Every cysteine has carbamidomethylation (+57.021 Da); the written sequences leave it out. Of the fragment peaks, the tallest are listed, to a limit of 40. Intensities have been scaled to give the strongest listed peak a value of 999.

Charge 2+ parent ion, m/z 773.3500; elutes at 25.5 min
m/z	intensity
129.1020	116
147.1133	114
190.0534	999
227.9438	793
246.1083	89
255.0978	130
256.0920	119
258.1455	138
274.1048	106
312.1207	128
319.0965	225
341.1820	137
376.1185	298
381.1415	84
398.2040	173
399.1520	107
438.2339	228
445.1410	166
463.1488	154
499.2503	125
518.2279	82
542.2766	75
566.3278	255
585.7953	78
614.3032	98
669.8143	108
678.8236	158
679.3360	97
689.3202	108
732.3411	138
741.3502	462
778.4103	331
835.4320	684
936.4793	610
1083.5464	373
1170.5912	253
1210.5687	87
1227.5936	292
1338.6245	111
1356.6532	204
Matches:
  (ac)-M(ox)EGSFTGPDKYQK: very strong, 99%
Mass error: +2.4 ppm | Bond coverage: 10 of 12 | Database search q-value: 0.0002 | From protein: Indolethylamine N-methyltransferase (INMT, G5C3J7) | Organism: Heterocephalus glaber | Observed mass: 1544.685 Da
Labelled peaks: 190.05 b1, 835.43 y7, 936.48 y8, 741.35 prec-CH4SO++, 1083.55 y9, 778.41 y6, 376.12 b3, 1227.59 y11, 566.33 y4, 1170.59 y10, 438.23 y3, 319.10 b2, 1356.65 y12, 398.20 int(GPDK), 445.14 b4-H2O, 678.82 y12++, 463.15 b4, 258.15 y2-NH3, 341.18 int(PDK), 255.10 b2-CH4SO, 312.12 b3-CH4SO, 256.09 int(EGS-H2O), 129.10 y1-H2O, 147.11 y1, 1338.62 y12-H2O, 669.81 y12-H2O++, 399.15 b4-CH4SO, 274.10 int(EGS), 614.30 y11++, 1210.57 y11-NH3, 585.80 y10++, 542.28 y9++

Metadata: Species listed for the study: Mus musculus and Heterocephalus glaber. Sample details: extract: in-gel tryptic digest. The protease used was trypsin. Tandem mass spectra were obtained on Orbitrap Exploris 480 by means of HCD fragmentation.